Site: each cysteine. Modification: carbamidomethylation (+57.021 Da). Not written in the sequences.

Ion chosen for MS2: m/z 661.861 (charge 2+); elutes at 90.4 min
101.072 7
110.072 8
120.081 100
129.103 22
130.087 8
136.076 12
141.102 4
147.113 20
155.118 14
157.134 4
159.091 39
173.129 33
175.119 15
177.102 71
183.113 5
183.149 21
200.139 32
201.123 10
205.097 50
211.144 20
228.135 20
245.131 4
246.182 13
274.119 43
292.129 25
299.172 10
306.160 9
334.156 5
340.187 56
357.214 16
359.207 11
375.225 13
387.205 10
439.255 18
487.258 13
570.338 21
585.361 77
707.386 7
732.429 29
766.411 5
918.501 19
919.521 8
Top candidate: GFSIWFPIEVK (confidence 0.99)
Modified residues: none
Molecular formula: C67H95N13O15
Share of listed intensity explained: 81%
Bonds covered: 8 of 10
Residues whose order the peaks leave open: G1-F2, P7-I8
Peak labels:
* 120.081 = imm F
* 129.103 = y1-H2O
* 130.087 = y1-NH3
* 147.113 = y1
* 159.091 = imm W
* 173.129 = internal SI-CO
* 177.102 = a2
* 183.113 = internal SI-H2O
* 183.149 = internal PI-CO
* 201.123 = internal SI
* 205.097 = b2
* 211.144 = internal PI
* 245.131 = internal FP
* 246.182 = y2
* 274.119 = b3-H2O
* 292.129 = b3
* 306.160 = internal WF-CO
* 334.156 = internal WF
* 340.187 = internal PIE
* 357.214 = y3-H2O
* 375.225 = y3
* 387.205 = b4-H2O
* 439.255 = internal PIEV
* 487.258 = internal FPIE
* 585.361 = y5
* 732.429 = y6
* 918.501 = y7

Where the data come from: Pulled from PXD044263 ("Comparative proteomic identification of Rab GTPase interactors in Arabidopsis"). The sample was obtained from Arabidopsis thaliana. Sample conditions: strain: Col-0; material: roots; treatment: naphthyl acetic acid; dose: 5 µM; time: 3 days after treatment (17 days growth); medium: 0.3x Murashige and Skoog, 1% sucrose, liquid; extract: anti-GFP co-immunoprecipitation of crosslinked microsomes. Digestion protease: trypsin. The measurements were made on Q Exactive.